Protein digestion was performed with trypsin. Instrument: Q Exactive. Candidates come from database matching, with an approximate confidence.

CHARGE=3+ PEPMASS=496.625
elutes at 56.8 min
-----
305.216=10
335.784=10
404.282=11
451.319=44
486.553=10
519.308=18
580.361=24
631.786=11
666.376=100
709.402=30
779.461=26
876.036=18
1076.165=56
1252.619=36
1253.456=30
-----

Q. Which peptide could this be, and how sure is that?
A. [TMTpro]-VDFIEEK[TMTpro]
Chance of being right: 99%

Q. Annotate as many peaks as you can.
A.
666.376 b3
451.319 y1
709.402 y3
779.461 b4
580.361 y2
519.308 b2
404.282 b1
305.216 whole tag

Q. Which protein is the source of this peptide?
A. Large ribosomal subunit protein mL39 (MRPL39, Q9NYK5), residues 237 to 243.

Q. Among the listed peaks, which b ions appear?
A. b1, b2, b3 and b4.

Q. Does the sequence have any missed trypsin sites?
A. None.